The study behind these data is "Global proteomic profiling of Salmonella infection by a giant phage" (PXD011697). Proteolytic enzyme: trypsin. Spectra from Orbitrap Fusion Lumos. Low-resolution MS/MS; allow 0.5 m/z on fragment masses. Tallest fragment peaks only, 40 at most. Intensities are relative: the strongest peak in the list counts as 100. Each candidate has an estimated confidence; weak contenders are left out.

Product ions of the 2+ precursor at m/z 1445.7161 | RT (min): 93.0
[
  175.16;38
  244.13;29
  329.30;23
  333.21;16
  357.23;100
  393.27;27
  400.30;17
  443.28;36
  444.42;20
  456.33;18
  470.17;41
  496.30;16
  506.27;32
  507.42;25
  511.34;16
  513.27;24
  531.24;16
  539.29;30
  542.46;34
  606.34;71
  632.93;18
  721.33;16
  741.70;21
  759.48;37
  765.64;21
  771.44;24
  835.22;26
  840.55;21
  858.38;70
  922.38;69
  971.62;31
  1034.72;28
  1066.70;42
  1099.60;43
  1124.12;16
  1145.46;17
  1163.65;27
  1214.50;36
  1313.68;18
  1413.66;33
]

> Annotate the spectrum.
y1 +R 175.16; y3 +AM[+15.9949] 393.27; y5 +VN 606.34; y6 +D 721.33; y7 +N 835.22; y8 +S 922.38; y10 +QL 1163.65; y19++ 1066.70; y20++ +D 1124.12; b3 +IDQ 357.23; b4 +L 470.17; b7 +SSD 759.48; b8 +V 858.38; y10-H2O 1145.46; b5-H2O 539.29; b8-H2O 840.55; a3 329.30

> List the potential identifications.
{"IDQLSSDVQTLNAKVDQLSNDVNAM[+15.9949]R": "99%"}

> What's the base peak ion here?
m/z 357.23 = b3; the first 3 residues (IDQ), charge 1+.